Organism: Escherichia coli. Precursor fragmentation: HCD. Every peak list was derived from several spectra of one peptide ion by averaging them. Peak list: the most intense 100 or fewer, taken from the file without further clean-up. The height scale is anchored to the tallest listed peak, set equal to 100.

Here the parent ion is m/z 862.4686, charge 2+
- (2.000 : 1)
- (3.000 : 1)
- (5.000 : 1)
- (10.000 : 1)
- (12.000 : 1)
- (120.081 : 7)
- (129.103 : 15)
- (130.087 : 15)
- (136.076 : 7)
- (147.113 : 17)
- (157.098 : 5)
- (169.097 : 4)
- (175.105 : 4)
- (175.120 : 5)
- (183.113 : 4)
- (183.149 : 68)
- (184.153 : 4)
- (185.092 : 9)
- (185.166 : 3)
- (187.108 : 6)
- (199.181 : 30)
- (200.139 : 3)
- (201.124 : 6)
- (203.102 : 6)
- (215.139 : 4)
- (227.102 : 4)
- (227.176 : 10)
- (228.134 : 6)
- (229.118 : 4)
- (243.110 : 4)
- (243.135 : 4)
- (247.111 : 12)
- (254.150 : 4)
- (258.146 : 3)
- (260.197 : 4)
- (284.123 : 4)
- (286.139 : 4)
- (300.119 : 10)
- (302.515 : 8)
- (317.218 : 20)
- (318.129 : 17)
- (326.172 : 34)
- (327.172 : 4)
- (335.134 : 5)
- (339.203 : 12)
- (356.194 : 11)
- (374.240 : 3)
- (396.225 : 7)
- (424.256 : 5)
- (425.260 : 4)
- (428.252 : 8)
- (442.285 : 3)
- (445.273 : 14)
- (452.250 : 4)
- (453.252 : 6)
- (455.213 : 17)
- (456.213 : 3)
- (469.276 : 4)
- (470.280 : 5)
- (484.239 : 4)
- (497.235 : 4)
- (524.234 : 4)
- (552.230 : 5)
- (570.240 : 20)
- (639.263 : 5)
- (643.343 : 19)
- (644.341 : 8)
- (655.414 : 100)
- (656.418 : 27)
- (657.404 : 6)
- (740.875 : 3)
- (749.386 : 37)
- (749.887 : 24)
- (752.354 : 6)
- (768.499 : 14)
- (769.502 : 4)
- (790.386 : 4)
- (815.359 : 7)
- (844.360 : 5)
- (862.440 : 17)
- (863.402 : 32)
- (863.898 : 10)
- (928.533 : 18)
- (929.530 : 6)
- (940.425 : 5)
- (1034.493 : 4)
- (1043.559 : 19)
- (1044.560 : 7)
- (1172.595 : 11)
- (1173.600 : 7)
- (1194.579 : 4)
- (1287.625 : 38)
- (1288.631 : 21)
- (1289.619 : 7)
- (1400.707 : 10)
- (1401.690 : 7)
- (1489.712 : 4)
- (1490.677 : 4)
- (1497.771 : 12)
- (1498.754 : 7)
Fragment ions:
* 147.113 = y1 +K
* 260.197 = y2 +L
* 317.218 = y3 +G
* 445.273 = y4 +Q
* 655.414 = y6 +PI
* 768.499 = y7 +I
* 928.533 = y8 +C(+57.02)
* 1043.559 = y9 +D
* 1172.595 = y10 +E
* 1287.625 = y11 +D
* 1400.707 = y12 +L
* 1497.771 = y13 +P
* 749.386 = y13(2+)
* 227.176 = b2 +II
* 129.103 = y1-H2O
* 130.087 = y1-NH3
* 428.252 = y4-NH3
* 740.875 = y13-NH3(2+)
* 199.181 = a2
* 201.124 = int(LD-CO)
* 229.118 = int(LD)
* 326.172 = int(PLD)
* 339.203 = int(PIQ)
* 396.225 = int(PIQG)
* 455.213 = int(PLDE)
* 570.240 = int(PLDED)
* 327.172 = int(PLD) 13C
* 456.213 = int(PLDE) 13C
* 656.418 = y6 13C
* 749.887 = y13(2+) 13C
* 769.502 = y7 13C
* 929.530 = y8 13C
* 1044.560 = y9 13C
* 1173.600 = y10 13C
* 1288.631 = y11 13C
* 1289.619 = y11 13C2
* 1401.690 = y12 13C
* 1498.754 = y13 13C
Ranking:
* IIPLDEDC(+57.02)IPIQGLK	secure
Modifications: carbamidomethylation on C8 | Calculated monoisotopic mass: 1722.9226 Da | Matched intensity: 59% | Cleavages seen: 12 of 14 | Stretches of unproven order: P10-I11